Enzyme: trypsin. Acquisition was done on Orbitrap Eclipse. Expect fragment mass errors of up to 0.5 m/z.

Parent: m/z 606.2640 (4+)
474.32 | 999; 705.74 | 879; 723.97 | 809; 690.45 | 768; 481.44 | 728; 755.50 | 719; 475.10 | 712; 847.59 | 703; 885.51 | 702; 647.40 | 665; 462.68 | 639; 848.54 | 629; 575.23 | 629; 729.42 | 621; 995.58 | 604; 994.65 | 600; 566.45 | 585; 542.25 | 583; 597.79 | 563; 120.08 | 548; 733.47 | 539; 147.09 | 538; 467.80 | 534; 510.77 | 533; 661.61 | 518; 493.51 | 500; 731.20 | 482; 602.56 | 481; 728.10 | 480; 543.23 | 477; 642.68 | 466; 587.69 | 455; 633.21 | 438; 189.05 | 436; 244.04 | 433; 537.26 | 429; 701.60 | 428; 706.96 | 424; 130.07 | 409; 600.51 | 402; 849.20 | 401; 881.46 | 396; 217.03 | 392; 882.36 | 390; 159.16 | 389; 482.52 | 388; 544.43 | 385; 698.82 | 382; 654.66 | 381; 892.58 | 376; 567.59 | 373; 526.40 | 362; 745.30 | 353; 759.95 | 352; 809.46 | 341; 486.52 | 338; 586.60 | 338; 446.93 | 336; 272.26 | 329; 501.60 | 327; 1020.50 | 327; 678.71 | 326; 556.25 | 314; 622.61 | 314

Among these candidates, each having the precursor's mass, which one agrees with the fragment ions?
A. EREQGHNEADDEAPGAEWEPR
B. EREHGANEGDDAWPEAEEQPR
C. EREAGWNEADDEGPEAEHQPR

C, which is EREAGWNEADDEGPEAEHQPR.

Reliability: 99%
Peak labels: W immonium (159.16); y2 (272.26); y4 (537.26); y10²⁺ (575.23); y11²⁺ (633.21); y12²⁺ (690.45); b6 (729.42); y15²⁺ (847.59); y9 (1020.50)